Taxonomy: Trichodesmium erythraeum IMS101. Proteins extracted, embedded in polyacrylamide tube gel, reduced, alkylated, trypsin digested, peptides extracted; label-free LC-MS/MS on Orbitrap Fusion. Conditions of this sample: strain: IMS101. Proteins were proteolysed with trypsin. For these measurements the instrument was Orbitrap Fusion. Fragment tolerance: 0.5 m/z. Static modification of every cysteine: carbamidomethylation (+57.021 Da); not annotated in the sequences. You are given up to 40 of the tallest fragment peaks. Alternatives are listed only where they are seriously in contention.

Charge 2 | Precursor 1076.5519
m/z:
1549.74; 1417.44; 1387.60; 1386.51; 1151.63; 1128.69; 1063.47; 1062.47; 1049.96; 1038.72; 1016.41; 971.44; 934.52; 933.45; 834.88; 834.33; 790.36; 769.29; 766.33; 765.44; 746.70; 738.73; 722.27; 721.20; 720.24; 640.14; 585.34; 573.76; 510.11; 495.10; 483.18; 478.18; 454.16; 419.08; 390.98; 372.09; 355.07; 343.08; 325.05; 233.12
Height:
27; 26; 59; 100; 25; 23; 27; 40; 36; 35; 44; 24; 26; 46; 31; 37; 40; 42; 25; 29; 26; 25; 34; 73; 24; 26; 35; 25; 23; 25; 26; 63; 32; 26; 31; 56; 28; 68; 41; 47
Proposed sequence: IFPSSAYPNLEVIGYEPQK, highly likely
Mods: none; Formula: C101H150N22O30; Error: +0.2 ppm; Share of listed intensity explained: 44%; Backbone bonds with an ion: 7 of 18; Protein: NAD-dependent epimerase/dehydratase (Tery_3948, Q10XP8); Position in protein: 40-58; Taxon: Trichodesmium erythraeum; Stretches of unproven order: I1-A6, P8-L10, G14-E16, P17-K19
Ions assigned: a2 at 233.12; y3-NH3 at 355.07; y3 at 372.09; y4-H2O at 483.18; y6 at 721.20; y6 iso1 at 722.27; b7 at 766.33; y7 at 834.33; y8 at 933.45; y8 iso1 at 934.52; y9 at 1062.47; y9 iso1 at 1063.47; y12 at 1386.51; y12 iso1 at 1387.60; y13 at 1549.74